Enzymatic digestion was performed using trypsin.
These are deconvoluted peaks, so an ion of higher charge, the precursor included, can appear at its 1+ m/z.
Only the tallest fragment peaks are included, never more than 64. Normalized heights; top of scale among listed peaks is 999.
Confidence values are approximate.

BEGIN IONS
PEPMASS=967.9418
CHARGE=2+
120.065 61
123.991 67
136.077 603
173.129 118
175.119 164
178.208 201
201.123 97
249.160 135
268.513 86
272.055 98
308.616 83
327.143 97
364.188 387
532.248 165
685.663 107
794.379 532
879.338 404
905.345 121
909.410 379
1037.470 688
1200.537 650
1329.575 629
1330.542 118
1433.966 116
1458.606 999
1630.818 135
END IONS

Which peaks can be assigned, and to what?
y1 +R 175.12 | y4 +QND 532.25 | y6 +YV 794.38 | y7 +D 909.41 | y8 +Q 1037.47 | y9 +Y 1200.54 | y10 +E 1329.58 | y11 +E 1458.61 | b2 +SL 201.12 | b3 +Y 364.19 | a2 173.13 | imm(Y) 136.08

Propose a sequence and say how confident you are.
SLYLEEYQDYVQNDR [0.99]

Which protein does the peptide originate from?
Uncharacterized protein LOC113501183 (LOC113501183, A0A7E5WCB8, Trichoplusia ni), residues 105 to 119.